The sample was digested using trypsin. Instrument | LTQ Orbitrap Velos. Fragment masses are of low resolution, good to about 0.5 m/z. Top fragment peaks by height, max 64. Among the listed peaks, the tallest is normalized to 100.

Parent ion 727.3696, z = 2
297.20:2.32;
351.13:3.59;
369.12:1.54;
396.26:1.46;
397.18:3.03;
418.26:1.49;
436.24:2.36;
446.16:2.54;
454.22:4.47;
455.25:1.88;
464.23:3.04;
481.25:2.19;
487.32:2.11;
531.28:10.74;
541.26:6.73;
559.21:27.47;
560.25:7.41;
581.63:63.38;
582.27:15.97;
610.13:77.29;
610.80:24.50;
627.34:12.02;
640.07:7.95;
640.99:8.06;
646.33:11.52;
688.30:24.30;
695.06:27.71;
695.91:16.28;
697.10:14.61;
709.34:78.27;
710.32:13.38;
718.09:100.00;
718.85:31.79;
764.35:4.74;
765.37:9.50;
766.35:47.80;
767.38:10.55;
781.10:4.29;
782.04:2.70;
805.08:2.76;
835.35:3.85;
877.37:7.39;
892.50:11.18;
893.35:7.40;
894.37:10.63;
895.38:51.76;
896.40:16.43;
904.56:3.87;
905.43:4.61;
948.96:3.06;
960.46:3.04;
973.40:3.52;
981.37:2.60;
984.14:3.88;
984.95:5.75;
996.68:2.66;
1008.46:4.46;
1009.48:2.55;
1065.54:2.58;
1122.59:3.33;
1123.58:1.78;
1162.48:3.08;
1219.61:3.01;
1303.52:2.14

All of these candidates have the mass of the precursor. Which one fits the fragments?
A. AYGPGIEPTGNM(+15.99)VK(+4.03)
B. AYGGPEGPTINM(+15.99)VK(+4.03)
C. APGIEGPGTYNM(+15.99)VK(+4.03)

A (AYGPGIEPTGNM(+15.99)VK(+4.03)).

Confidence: very strong, 99%
Peak annotations: y3 397.18 | b5 446.16 | a6 531.28 | b6-H2O 541.26 | b6 559.21 | b6 isotope 560.25 | y11++ 581.63 | y12++ 610.13 | b7 688.30 | precursor-H2O++ 718.09 | y7 766.35 | y8-H2O 877.37 | y8 895.38 | y8 isotope 896.40 | y9 1008.46 | y9 isotope 1009.48 | y10 1065.54 | y11 1162.48 | y12 1219.61 | b13 1303.52